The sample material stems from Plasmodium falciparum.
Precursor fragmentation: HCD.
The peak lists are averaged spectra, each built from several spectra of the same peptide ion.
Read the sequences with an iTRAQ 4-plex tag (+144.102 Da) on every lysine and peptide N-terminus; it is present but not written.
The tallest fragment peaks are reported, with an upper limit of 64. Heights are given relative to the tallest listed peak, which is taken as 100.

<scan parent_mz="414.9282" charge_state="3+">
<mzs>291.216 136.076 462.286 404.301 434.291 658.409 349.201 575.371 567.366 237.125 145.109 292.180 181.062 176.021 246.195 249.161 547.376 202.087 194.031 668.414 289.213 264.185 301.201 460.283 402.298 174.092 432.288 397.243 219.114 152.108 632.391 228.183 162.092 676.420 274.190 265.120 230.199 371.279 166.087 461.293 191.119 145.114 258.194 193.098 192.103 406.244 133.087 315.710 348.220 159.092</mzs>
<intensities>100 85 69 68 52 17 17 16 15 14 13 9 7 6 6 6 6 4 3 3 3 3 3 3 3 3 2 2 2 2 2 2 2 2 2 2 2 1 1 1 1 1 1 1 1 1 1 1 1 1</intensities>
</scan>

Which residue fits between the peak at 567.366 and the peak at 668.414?
The distance between the peaks is 101.048, which fits the residue mass of threonine (T), 101.048.

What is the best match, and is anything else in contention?
1) FGLLTYLK (0.99)

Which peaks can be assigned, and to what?
- 291.216: y1
- 136.076: Imm-Y
- 462.286: b3
- 404.301: y2
- 434.291: a3
- 658.409: b5-H2O
- 349.201: b2
- 575.371: b4
- 567.366: y3
- 237.125: int. TY-CO
- 145.109: intact tag
- 292.180: b1
- 547.376: a4
- 668.414: y4
- 264.185: a1
- 676.420: b5
- 274.190: y1-NH3
- 265.120: int. TY